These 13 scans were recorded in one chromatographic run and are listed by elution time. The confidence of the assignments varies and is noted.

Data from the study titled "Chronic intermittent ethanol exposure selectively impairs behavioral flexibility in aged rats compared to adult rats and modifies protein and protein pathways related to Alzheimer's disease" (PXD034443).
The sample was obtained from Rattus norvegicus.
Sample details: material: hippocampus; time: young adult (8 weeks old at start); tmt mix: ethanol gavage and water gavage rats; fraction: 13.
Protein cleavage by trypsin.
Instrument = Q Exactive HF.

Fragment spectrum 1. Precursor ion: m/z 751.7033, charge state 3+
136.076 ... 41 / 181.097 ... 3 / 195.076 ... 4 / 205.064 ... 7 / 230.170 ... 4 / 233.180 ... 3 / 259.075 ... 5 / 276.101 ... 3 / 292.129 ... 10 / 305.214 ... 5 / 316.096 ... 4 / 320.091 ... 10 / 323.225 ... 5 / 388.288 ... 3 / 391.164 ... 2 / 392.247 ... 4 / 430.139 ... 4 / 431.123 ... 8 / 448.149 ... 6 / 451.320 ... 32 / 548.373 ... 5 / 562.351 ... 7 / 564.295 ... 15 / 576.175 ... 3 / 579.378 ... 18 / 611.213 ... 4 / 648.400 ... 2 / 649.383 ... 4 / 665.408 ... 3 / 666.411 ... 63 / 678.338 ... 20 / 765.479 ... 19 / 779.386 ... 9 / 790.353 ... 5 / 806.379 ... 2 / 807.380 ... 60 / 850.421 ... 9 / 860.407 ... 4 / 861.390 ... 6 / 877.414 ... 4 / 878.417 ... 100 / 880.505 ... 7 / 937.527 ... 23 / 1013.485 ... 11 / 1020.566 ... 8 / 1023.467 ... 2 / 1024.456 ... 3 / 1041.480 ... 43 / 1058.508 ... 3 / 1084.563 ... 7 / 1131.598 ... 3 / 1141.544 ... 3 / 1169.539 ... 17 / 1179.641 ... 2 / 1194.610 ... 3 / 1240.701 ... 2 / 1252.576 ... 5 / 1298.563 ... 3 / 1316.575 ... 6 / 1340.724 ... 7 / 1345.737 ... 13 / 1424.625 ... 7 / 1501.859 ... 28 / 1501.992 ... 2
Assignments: 878.42 b6; 666.41 y3; 807.38 b5; 1041.48 b7; 136.08 imm. Y; 451.32 y1; 937.53 y6; 678.34 b4; 765.48 y4; 579.38 y2; 1169.54 b8; 564.30 b3; 1013.49 a7; 320.09 int M(ox)GD; 292.13 int YQ; 850.42 a6; 779.39 y11-H2O 2+; 1020.57 y7-CH4SO; 205.06 int M(ox)G; 1424.63 b11-CH4SO; 1084.56 y7; 880.51 y5; 562.35 y2-NH3; 1316.58 b9; 861.39 b6-NH3; 448.15 int QM(ox)GD; 790.35 b5-NH3; 1252.58 b9-CH4SO; 305.21 whole tag; 392.25 b1; 860.41 b6-H2O; 649.38 y3-NH3; 1194.61 y8-H2O; 1024.46 b7-NH3; 276.10 int QM(ox); 1141.54 a8; 1298.56 b9-H2O; 648.40 y3-H2O; 1023.47 b7-H2O
Plausible peptides:
1. (tmtpro)-SGDNEAYQM(ox)GDVSQK(tmtpro) 99%

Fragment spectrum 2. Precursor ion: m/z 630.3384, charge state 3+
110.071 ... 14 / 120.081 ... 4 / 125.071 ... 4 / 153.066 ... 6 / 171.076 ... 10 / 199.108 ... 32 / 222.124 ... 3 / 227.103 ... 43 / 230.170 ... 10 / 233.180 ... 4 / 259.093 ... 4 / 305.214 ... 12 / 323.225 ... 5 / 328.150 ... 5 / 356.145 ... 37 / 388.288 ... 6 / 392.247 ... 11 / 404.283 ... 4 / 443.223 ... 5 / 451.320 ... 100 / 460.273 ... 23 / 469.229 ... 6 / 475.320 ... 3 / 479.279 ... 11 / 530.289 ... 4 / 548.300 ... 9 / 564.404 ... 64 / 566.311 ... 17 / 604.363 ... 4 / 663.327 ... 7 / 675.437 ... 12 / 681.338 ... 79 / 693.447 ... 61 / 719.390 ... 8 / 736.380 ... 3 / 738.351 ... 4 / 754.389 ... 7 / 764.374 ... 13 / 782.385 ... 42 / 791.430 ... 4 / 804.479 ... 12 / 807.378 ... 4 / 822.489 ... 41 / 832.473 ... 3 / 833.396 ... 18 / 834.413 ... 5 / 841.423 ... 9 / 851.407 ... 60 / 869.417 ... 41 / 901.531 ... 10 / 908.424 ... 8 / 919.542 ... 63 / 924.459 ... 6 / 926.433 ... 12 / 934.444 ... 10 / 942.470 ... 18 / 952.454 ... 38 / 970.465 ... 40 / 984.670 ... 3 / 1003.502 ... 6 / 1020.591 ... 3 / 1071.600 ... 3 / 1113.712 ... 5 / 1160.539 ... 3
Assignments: 451.32 y1; 681.34 b4; 564.40 y2; 919.54 y5; 693.45 y3; 851.41 b6-H2O; 227.10 int PE; 782.39 b5; 822.49 y4; 869.42 b6; 970.47 b7; 952.45 b7-H2O; 356.15 int PEE; 199.11 int TP; 460.27 y5 2+; 942.47 a7; 566.31 b3; 764.37 b5-H2O; 804.48 y4-H2O; 305.21 whole tag; 675.44 y3-H2O; 392.25 b1; 479.28 b2; 901.53 y5-H2O; 841.42 a6; 548.30 b3-H2O; 754.39 a5; 663.33 b4-H2O; 469.23 int PEEL; 328.15 int TPE; 259.09 int EE; 1020.59 y6
Plausible peptides:
1. (tmtpro)-SSSDTSTPEELK(tmtpro) 99%

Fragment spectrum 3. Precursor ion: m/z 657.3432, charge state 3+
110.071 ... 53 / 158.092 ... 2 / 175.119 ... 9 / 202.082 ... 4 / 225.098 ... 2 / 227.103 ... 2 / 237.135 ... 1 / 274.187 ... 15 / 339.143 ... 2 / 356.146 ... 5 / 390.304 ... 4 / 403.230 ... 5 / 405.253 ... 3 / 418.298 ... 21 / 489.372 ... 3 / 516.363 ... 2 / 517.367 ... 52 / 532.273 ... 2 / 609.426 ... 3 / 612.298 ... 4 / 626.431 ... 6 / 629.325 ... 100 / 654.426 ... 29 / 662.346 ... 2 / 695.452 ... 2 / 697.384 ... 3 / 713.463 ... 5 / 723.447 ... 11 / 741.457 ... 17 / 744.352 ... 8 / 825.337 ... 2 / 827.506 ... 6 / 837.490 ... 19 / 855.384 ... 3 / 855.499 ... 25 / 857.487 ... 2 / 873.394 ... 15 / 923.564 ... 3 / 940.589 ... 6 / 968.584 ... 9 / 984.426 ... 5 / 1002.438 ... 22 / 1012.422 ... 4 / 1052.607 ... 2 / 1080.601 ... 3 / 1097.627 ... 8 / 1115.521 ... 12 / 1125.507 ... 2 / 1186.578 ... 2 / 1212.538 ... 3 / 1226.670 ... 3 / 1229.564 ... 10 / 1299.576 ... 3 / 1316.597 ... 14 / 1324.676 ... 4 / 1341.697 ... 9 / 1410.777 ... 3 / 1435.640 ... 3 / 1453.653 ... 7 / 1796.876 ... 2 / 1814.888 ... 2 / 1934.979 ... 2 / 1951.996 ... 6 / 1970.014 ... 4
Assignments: 629.33 y5; 110.07 imm. H; 517.37 b2; 654.43 b3; 855.50 b5; 1002.44 y8; 418.30 b1; 837.49 b5-H2O; 741.46 b4; 873.39 y7; 274.19 y2; 1316.60 y11; 1115.52 y9; 723.45 b4-H2O; 1229.56 y10; 1341.70 b9; 175.12 y1; 968.58 b6; 744.35 y6; 1097.63 b7; 1453.65 y12; 827.51 a5; 626.43 a3; 940.59 a6; 713.46 a4; 403.23 y3; 356.15 int PEE; 984.43 y8-H2O; 612.30 y5-NH3; 202.08 int SN; 1970.01 precursor; 1324.68 b9-NH3; 390.30 a1; 489.37 a2; 1435.64 y12-H2O; 855.38 y7-H2O; 1226.67 b8; 1080.60 b7-NH3; 1299.58 y11-NH3; 1212.54 y10-NH3; 227.10 int PE; 225.10 int HS; 532.27 y4; 158.09 y1-NH3; 662.35 b9-H2O 2+; 339.14 int HSN; 237.14 int VH
Plausible peptides:
1. (tmtpro)-LVHSNLEEDPEEVR 99%

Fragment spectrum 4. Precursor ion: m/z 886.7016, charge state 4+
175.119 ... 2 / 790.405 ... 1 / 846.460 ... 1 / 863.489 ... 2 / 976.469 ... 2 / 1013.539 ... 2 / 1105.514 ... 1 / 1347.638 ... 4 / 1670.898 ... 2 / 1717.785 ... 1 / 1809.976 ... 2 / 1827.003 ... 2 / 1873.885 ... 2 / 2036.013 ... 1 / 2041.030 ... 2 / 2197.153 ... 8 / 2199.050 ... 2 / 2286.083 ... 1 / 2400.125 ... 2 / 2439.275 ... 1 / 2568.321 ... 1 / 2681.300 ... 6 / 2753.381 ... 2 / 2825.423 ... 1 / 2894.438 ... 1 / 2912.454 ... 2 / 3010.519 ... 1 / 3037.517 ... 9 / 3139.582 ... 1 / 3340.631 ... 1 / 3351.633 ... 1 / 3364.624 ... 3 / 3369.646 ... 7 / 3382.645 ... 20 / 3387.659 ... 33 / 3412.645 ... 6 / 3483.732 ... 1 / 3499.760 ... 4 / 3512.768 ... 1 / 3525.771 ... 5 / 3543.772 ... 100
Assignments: 3543.77 precursor; 3037.52 y28; 2197.15 b18; 3369.65 b29; 2681.30 y25; 1347.64 y12; 2199.05 y20; 175.12 y1; 863.49 b5; 2912.45 b25; 1809.98 b14-NH3; 976.47 y9; 2400.13 y22; 1873.89 y17; 1670.90 b13; 1827.00 b14; 2568.32 b21; 2439.28 b20; 790.41 y7; 1105.51 y10; 1717.79 y16; 3139.58 b27; 2286.08 y21; 3351.63 b29-H2O; 2894.44 b25-H2O; 2825.42 b24; 846.46 b5-NH3
Plausible peptides:
1. (tmtpro)-SDSLRPALNSPVERPGTDLEEGEASVQTER 99%

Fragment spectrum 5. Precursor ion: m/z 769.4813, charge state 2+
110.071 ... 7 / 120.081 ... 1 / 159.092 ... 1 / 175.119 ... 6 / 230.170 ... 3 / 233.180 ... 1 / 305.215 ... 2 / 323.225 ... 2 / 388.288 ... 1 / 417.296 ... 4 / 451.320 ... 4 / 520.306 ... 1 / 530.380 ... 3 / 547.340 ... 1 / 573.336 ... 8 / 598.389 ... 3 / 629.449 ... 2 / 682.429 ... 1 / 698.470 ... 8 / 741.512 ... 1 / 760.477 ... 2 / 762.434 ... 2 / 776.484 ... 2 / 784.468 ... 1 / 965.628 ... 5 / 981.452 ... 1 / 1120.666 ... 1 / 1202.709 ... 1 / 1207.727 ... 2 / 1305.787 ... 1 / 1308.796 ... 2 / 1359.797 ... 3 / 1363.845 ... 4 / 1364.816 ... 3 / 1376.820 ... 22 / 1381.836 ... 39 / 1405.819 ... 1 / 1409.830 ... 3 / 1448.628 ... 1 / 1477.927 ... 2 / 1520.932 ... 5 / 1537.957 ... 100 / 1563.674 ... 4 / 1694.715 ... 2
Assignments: 1537.96 precursor; 573.34 y5; 175.12 y1; 965.63 b3; 1363.85 b7; 305.22 whole tag; 760.48 precursor-H2O 2+; 682.43 b7 2+; 1120.67 y7
Plausible peptides:
1. (tmtpro)-IK(tmtpro)DILGDR 75%
2. (tmtpro)-LDK(tmtpro)LDGLR 15%

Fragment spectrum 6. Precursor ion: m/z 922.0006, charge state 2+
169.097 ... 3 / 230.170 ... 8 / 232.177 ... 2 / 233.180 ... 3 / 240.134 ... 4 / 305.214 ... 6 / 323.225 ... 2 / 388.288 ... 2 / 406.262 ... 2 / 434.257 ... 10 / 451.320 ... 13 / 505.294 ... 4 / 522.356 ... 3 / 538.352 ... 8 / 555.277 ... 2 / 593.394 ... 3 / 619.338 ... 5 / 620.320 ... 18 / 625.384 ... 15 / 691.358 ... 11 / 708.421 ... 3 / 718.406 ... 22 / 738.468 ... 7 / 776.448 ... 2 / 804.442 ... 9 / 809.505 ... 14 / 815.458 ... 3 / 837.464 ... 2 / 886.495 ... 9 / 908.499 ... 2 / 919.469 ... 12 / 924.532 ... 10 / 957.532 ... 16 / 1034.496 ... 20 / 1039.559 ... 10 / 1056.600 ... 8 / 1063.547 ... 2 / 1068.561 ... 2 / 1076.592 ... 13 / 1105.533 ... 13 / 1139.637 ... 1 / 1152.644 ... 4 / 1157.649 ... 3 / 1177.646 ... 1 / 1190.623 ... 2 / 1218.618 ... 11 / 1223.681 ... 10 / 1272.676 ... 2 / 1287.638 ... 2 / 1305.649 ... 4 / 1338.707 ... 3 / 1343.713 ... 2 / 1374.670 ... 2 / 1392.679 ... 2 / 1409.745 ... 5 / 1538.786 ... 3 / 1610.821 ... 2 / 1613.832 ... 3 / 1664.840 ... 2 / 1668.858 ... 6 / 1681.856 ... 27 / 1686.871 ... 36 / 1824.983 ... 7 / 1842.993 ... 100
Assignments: 1842.99 precursor; 1034.50 b7; 620.32 b3; 625.38 y3; 809.51 y5; 1105.53 b8; 451.32 y1; 919.47 b6; 1218.62 b9; 691.36 b4; 434.26 b1; 1039.56 y7; 924.53 y6; 1223.68 y9; 804.44 b5; 538.35 y2; 738.47 y4; 305.21 whole tag; 1409.75 y11; 1305.65 b10; 505.29 b2; 1152.64 y8; 1338.71 y10; 1287.64 b10-H2O; 1374.67 b11-H2O; 1190.62 a9; 406.26 a1; 776.45 a5; 1392.68 b11
Plausible peptides:
1. (tmtpro)-EADAIDDALSSK(tmtpro) 99%

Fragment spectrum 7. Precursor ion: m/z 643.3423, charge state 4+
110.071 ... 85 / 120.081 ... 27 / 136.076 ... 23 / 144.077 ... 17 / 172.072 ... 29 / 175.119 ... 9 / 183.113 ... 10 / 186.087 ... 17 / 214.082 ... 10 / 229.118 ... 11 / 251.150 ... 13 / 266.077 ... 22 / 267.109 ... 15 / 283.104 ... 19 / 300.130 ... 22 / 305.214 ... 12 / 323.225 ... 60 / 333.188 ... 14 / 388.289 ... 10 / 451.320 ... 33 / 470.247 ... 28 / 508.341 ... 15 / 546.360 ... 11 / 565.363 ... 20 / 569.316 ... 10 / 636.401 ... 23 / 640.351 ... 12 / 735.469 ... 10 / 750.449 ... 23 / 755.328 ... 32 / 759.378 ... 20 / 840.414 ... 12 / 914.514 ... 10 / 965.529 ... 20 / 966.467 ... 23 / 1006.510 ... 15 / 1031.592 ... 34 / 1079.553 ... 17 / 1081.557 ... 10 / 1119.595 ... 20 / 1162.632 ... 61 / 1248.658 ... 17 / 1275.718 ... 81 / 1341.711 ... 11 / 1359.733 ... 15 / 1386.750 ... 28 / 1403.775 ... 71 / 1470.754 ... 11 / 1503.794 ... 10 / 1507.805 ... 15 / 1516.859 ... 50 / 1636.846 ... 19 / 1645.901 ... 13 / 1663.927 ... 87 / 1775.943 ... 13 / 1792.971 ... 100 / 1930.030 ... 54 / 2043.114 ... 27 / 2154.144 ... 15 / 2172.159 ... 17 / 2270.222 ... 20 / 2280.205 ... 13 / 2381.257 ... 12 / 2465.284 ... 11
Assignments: 110.07 imm. H; 470.25 y4; 120.08 imm. F; 1119.60 b17 2+; 333.19 y3; 305.21 whole tag; 840.41 y8-H2O; 640.35 y6; 1341.71 y12-H2O; 1470.75 y13-H2O; 1081.56 y10-H2O; 569.32 y5; 175.12 y1
Plausible peptides:
1. (tmtpro)-NGQVELHEFLQLMSAVHTGR 90%

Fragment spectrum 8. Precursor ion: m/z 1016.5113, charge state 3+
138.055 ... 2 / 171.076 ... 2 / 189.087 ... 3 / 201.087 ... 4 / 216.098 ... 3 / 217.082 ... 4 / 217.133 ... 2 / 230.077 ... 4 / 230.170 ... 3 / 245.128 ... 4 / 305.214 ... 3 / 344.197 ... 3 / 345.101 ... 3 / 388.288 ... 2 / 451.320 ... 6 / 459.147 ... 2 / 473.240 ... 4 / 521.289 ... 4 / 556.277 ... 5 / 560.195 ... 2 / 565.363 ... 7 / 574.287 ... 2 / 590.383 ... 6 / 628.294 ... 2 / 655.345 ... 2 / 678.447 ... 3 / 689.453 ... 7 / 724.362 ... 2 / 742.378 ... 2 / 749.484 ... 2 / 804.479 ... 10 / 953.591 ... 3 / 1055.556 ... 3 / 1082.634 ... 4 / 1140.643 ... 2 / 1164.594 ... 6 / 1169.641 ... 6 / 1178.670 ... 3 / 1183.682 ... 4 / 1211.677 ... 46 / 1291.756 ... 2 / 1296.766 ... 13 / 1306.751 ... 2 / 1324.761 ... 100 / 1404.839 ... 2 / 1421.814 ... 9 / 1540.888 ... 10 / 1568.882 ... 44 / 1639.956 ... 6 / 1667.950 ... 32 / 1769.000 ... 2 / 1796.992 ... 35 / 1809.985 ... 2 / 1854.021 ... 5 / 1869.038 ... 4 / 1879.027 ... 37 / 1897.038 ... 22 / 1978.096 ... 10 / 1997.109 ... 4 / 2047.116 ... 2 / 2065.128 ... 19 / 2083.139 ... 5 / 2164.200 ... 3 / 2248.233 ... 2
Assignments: 1324.76 b6; 1211.68 b5; 1568.88 b8; 1796.99 b10; 1667.95 b9; 1296.77 a6; 804.48 int K(tmtpro)EEI; 1540.89 a8; 1421.81 b7; 1639.96 a9; 1183.68 a5; 473.24 int PFVE; 201.09 y2-H2O; 1997.11 b12; 521.29 b2; 230.08 int ND; 1082.63 b4; 217.08 int SE; 245.13 int PF; 953.59 b3; 344.20 int PFV; 305.21 whole tag; 189.09 int TS; 216.10 int NT; 574.29 int PFVET; 1769.00 a10; 1306.75 b6-H2O; 217.13 int PF-CO; 171.08 int TS-H2O; 459.15 int NDDN
Plausible peptides:
1. (tmtpro)-TDK(tmtpro)EEIPFVETVSVNDDNTSEA 90%

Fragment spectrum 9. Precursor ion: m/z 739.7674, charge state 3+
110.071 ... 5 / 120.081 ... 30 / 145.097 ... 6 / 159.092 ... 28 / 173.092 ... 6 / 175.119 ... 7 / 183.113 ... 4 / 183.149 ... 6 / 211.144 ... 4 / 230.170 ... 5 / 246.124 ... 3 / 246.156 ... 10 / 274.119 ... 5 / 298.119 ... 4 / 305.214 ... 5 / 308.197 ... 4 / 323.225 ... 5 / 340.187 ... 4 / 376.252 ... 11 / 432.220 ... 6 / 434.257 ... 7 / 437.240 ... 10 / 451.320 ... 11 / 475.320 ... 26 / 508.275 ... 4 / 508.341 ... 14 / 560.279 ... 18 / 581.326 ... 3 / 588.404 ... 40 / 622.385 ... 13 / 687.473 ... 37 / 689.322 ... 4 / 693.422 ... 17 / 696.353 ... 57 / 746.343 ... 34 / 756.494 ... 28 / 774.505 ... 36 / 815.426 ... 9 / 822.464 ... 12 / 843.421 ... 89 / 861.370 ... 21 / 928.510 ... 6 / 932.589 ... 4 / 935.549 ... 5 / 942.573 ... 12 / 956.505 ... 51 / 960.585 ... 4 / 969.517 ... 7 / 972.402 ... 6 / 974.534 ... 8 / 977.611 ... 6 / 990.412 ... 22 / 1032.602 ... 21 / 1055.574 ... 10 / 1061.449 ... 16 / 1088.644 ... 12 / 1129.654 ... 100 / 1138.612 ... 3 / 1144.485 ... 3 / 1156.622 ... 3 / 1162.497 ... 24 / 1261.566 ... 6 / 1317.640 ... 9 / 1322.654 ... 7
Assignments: 1129.65 y8; 588.40 b3; 687.47 b4; 774.51 b5; 159.09 imm. W; 756.49 b5-H2O; 475.32 b2; 1032.60 y7; 693.42 y4; 508.34 y2; 622.39 y3; 1088.64 b7; 942.57 b6-H2O; 822.46 y5; 451.32 y1; 376.25 b1; 437.24 int PPLE; 183.15 int PL-CO; 274.12 int SW; 935.55 y6; 305.21 whole tag; 340.19 int PLE; 960.59 b6; 932.59 a6; 308.20 int PPL; 211.14 int PL; 508.28 int PPLEA; 246.12 int SW-CO
Plausible peptides:
1. (tmtpro)-AVIVSWQPPLEANGK(tmtpro) 99%

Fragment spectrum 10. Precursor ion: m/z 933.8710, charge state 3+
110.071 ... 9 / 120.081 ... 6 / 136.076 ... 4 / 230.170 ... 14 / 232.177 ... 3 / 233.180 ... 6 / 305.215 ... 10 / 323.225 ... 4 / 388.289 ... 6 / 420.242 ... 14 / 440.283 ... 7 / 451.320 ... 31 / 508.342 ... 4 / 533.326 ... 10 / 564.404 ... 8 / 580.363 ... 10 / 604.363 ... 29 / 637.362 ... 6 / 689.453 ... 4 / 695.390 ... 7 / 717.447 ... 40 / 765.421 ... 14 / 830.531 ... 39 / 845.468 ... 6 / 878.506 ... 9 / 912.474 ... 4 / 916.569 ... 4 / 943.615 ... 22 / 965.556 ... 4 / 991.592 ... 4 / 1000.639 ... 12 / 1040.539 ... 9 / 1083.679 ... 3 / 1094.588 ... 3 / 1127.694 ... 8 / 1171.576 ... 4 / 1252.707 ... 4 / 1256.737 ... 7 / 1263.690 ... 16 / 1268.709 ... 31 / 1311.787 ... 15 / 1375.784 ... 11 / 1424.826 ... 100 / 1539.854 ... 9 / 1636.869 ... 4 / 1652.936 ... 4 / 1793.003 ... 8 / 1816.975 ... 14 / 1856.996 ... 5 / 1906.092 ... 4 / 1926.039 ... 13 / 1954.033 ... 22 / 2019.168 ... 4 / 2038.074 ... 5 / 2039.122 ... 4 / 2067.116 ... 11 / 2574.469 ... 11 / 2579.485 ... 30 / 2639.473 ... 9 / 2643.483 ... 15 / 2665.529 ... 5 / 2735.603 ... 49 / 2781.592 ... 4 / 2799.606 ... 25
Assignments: 1424.83 y7; 717.45 b4; 830.53 b5; 451.32 y1; 604.36 b3; 2799.61 precursor; 943.62 b6; 1311.79 b10-CH4SO; 420.24 b1; 1000.64 b7; 1375.78 b10; 533.33 b2; 580.36 y2; 305.22 whole tag; 1539.85 y8; 1793.00 y11-CH4SO; 1127.69 y4; 1256.74 y5; 695.39 y3; 845.47 int PAEK(tmtpro)D; 1857.00 y11; 2019.17 y13-CH4SO; 689.45 a4; 1652.94 y9; 1906.09 y12-CH4SO; 1083.68 b8-CH4SO
Plausible peptides:
1. (tmtpro)-DLAILLGM(ox)LDPAEK(tmtpro)DEK(tmtpro) 99%

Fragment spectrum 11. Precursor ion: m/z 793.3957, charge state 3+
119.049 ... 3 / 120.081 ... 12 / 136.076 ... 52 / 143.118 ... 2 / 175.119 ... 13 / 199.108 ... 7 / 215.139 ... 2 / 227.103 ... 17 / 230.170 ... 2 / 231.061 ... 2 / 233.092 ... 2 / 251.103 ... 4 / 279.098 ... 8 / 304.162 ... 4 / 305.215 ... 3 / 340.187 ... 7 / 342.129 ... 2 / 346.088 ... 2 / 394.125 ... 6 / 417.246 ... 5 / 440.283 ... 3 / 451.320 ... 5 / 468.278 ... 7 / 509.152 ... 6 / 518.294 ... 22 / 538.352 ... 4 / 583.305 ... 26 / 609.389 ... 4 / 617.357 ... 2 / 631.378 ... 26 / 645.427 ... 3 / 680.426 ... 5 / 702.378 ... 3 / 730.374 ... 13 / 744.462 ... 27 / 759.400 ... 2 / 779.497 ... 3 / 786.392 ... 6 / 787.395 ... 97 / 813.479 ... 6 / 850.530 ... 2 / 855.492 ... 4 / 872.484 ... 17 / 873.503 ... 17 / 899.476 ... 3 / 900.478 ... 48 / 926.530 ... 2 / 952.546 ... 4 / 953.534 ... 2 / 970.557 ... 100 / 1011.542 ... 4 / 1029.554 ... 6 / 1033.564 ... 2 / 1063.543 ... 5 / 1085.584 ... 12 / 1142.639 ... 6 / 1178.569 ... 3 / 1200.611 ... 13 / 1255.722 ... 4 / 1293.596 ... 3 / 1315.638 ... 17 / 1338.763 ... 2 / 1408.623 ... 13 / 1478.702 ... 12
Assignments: 970.56 y8; 787.40 b4; 136.08 imm. Y; 900.48 b5; 744.46 y6; 631.38 y5; 583.31 b2; 518.29 y4; 873.50 y7; 872.48 a5; 227.10 int PE; 1315.64 y11; 730.37 b3; 1200.61 y10; 1408.62 b9; 175.12 y1; 120.08 imm. F; 1478.70 y12; 1085.58 y9; 279.10 int YD; 340.19 int PEI; 468.28 b1; 199.11 int PE-CO; 509.15 int YDDD; 394.13 int YDD; 1063.54 b6; 417.25 y3; 251.10 int YD-CO; 304.16 y2; 855.49 y7-H2O; 952.55 y8-H2O; 1293.60 b8; 1178.57 b7; 702.38 a3; 440.28 a1; 305.22 whole tag; 342.13 int DPE; 215.14 int IT; 346.09 int DDD; 953.53 y8-NH3; 759.40 a4; 231.06 int DD
Plausible peptides:
1. (tmtpro)-YDFGIYDDDPEIITLER 99%

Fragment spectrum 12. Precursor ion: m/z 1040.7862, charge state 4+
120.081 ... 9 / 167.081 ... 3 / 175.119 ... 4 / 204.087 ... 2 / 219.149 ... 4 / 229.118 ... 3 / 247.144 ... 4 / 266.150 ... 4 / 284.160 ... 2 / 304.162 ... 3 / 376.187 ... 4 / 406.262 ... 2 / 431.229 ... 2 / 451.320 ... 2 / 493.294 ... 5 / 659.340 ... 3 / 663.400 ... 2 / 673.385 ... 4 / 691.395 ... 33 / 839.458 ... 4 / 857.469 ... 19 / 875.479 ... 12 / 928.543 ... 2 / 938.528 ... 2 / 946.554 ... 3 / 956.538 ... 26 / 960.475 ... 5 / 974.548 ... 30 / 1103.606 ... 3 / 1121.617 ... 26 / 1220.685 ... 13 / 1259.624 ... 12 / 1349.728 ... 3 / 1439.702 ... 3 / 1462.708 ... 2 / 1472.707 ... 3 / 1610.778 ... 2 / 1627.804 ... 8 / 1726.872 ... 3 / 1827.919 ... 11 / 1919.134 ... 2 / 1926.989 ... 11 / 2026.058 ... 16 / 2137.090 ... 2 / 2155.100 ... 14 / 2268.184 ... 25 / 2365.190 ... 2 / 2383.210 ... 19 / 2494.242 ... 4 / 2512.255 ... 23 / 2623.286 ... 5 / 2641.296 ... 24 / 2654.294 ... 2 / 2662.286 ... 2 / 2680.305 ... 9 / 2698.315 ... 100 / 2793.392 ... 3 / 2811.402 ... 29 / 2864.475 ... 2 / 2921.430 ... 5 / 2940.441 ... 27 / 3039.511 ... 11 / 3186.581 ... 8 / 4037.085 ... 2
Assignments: 2698.32 y25; 691.40 b4; 974.55 b7; 2811.40 y26; 2940.44 y27; 956.54 b7-H2O; 1121.62 b8; 2268.18 y21; 2641.30 y24; 2512.26 y23; 2383.21 y22; 857.47 b6-H2O; 2026.06 y19; 2155.10 y20; 1220.69 b9; 875.48 b6; 1259.62 y12; 1827.92 y17; 1926.99 y18; 3039.51 y28; 120.08 imm. F; 2680.31 y25-H2O; 3186.58 y29; 1627.80 y15; 960.48 y9; 493.29 b2; 2623.29 y24-H2O; 2494.24 y23-H2O; 219.15 int VF-CO; 673.39 b4-H2O; 376.19 int FVE; 247.14 int VF; 266.15 int PSV-H2O; 175.12 y1; 946.55 a7; 1103.61 b8-H2O; 1726.87 y16; 1349.73 b10; 304.16 y2; 2793.39 y26-H2O; 659.34 int PSVFVE; 229.12 int VE; 663.40 a4; 2365.19 y22-H2O; 406.26 b1; 431.23 int PSVF; 2137.09 y20-H2O; 1610.78 y15-NH3; 284.16 int PSV
Plausible peptides:
1. (tmtpro)-TSPTPSVFVELGEEDLEVVTVRPDAVEGAAQLSEER 99%

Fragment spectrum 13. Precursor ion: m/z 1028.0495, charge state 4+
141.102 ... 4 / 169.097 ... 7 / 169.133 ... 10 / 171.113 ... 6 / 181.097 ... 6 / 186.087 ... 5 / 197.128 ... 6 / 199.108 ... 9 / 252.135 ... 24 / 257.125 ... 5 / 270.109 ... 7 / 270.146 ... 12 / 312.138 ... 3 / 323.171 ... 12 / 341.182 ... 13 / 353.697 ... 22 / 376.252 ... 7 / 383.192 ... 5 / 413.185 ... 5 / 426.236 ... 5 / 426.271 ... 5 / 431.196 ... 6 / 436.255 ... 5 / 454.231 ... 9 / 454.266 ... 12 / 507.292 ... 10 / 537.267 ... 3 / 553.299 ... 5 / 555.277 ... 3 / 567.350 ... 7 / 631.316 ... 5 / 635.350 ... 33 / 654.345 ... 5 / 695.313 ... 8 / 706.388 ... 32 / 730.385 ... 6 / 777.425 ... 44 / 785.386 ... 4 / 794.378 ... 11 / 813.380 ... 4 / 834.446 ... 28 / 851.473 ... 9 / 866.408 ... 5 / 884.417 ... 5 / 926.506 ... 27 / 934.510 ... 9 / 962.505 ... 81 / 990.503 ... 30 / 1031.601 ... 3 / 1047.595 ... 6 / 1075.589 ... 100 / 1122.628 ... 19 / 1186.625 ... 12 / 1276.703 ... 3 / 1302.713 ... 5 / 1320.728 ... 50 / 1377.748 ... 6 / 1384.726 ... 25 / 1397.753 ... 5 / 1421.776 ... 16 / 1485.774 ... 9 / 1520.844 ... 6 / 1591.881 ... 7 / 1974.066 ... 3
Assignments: 1075.59 b8; 962.51 b7; 1320.73 y13-CH4SO; 777.43 b5; 635.35 b3; 706.39 b4; 990.50 y9; 834.45 b6; 926.51 y9-CH4SO; 1384.73 y13; 252.14 int PAT-H2O; 1122.63 y11-CH4SO; 1421.78 y14-CH4SO; 341.18 int PATA; 1186.63 y11; 454.27 int PATAL; 270.15 int PAT; 794.38 y7; 169.13 int PV-CO; 507.29 b2; 199.11 int PT; 934.51 a7; 1485.77 y14; 454.23 int PDGLA; 695.31 y6; 169.10 int PA; 376.25 b1; 270.11 int PDG; 567.35 int PATALL; 1591.88 y16-CH4SO; 171.11 int GL; 1520.84 y15-CH4SO; 197.13 int PV; 181.10 int PT-H2O; 431.20 int PTMT; 1047.60 a8; 730.39 y7-CH4SO; 631.32 y6-CH4SO; 383.19 int PDGL; 553.30 int PDGLAV; 186.09 int GQ; 257.13 int AGQ; 1397.75 b12-H2O; 141.10 int PA-CO; 1974.07 y20-CH4SO
Plausible peptides:
1. (tmtpro)-AMQAAGQIPATALLPTMTPDGLAVTPTPVPVVGSQM(ox)TR 90%